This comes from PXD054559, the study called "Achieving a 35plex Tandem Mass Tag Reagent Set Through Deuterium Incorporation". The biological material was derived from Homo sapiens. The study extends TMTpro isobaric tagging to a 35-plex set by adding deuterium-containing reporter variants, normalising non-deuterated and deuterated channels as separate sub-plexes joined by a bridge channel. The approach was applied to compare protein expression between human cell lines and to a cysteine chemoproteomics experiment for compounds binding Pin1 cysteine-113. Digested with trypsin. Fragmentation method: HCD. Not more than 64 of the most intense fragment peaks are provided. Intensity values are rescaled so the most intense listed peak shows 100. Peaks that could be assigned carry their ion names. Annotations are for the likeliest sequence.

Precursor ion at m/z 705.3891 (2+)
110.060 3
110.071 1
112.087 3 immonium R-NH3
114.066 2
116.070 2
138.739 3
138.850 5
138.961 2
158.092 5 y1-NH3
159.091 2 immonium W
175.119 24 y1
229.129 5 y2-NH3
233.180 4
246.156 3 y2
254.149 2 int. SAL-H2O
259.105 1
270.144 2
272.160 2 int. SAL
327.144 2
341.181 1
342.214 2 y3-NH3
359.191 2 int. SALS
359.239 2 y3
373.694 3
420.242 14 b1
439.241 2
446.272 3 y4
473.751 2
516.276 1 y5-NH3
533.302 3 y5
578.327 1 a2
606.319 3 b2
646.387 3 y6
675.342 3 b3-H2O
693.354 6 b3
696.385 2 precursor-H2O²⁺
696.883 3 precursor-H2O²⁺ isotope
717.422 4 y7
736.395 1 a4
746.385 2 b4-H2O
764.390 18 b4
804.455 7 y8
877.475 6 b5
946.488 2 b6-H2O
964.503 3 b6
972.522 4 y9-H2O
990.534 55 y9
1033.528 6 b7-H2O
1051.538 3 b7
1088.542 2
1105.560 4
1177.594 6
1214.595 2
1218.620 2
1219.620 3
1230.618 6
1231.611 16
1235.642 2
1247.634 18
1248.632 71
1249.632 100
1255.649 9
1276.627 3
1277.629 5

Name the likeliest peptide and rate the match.
[TMTpro]-DWSALSSLAR
Probability: 99%
Not ruled out: none close

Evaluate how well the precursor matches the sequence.
Taking 705.3890 as the calculated m/z, the error equals +0.1 ppm.

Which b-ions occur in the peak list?
b1, b2, b3, b4, b5, b6 and b7.